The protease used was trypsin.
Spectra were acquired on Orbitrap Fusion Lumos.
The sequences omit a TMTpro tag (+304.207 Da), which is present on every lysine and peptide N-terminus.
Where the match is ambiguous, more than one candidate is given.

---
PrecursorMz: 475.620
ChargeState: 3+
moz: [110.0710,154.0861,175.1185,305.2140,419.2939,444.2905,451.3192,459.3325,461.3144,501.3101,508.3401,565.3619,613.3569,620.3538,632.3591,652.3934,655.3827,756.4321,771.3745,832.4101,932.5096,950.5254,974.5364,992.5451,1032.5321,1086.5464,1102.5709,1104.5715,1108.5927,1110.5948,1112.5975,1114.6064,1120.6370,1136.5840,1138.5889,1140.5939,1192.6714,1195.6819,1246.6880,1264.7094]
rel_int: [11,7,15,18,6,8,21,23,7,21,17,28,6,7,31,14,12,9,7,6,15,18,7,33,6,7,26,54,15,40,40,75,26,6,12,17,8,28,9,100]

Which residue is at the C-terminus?
K, that is, lysine.

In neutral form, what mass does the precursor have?
The neutral mass is 1423.838 Da, from (m/z − 1.00728) × 3.

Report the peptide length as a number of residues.
A total of 9 residues.

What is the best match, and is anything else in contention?
RGPGTSGGK
ID confidence: 0.99

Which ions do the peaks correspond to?
305.2140 intact tag, 451.3192 y1, 461.3144 b1, 501.3101 b2-NH3, 508.3401 y2, 565.3619 y3, 652.3934 y4, 655.3827 b4-NH3, 756.4321 b5-NH3, 974.5364 b8

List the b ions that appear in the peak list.
b1 and b8.